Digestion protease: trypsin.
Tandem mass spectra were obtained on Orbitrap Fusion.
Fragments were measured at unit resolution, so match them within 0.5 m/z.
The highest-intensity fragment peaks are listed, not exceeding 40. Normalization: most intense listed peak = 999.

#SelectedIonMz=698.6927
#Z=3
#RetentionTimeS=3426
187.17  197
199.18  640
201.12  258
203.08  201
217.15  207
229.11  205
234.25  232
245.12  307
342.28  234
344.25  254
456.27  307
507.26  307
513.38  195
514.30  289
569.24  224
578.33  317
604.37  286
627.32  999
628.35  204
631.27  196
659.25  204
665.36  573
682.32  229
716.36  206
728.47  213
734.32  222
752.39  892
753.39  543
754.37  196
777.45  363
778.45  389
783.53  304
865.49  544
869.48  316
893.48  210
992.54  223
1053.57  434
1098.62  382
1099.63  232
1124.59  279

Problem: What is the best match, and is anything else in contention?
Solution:
#1 IGDPMIPFVAGMLSSASSVSK | 0.99

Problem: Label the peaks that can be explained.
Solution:
627.32,b(6)
752.39,y(8)
665.36,y(7)
865.49,y(9)
753.39,y(8) M+1
1053.57,y(11)
1098.62,b(11)
578.33,y(6)
507.26,y(5)
514.30,b(5)
1124.59,y(12)
234.25,y(2)
1099.63,b(11) M+1
734.32,y(15)^2+ or y(8)-18
217.15,y(2)-17
628.35,b(6) M+1

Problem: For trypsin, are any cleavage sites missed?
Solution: Zero.

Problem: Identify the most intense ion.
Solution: At m/z 627.32: b(6), corresponding to the first 6 residues (IGDPMI), charge 1+.